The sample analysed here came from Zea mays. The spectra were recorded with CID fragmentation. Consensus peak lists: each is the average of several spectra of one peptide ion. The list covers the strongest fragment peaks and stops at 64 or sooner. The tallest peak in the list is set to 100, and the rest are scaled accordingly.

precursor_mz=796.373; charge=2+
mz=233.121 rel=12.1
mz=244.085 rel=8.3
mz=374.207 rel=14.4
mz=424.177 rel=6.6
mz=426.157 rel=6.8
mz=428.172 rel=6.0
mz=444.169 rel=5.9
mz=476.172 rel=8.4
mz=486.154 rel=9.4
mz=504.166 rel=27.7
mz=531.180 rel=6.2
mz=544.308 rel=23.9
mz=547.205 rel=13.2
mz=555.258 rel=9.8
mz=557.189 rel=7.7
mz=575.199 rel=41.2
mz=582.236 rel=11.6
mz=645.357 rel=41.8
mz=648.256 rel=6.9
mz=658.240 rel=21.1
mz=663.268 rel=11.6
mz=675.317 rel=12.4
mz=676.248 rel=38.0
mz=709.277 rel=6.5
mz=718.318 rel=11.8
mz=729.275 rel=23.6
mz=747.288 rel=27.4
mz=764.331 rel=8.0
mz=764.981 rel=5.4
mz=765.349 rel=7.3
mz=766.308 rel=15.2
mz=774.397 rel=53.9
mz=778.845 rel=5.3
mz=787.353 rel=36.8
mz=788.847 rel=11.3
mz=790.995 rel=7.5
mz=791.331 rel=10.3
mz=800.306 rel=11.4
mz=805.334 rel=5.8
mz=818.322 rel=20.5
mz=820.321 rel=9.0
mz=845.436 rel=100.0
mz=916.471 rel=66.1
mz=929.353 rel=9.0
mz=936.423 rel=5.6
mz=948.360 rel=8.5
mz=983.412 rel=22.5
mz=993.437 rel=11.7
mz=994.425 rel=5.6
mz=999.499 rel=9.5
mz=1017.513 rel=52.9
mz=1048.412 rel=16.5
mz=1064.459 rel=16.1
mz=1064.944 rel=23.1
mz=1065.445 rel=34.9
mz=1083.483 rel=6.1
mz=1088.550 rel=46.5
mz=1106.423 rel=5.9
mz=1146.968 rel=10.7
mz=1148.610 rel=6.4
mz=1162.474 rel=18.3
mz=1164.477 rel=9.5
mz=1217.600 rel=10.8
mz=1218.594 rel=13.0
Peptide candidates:
1) GGEMEATAAETGLAQR - 99%
Mods: none
Chemical formula: C63H106N20O26S
Calculated mass: 1590.7308 Da
Order not fixed by the main ion series: G1-E3, G12-L13, A14-R16
Fragment matches: [(244.085, "b3+"), (374.207, "y3+"), (476.172, "a5+"), (486.154, "b5-H2O+"), (504.166, "b5+"), (544.308, "y5+"), (547.205, "a6+"), (557.189, "b6-H2O+"), (575.199, "b6+"), (645.357, "y6+"), (648.256, "a7+"), (658.240, "b7-H2O+"), (676.248, "b7+"), (729.275, "b8-H2O+"), (747.288, "b8+"), (774.397, "y7+"), (787.353, "parent-H2O++"), (800.306, "b9-H2O+"), (818.322, "b9+"), (845.436, "y8+"), (916.471, "y9+"), (929.353, "b10-H2O+"), (999.499, "y10-H2O+"), (1017.513, "y10+"), (1048.412, "b11+"), (1088.550, "y11+"), (1217.600, "y12+"), (1218.594, "y12+ iso1")]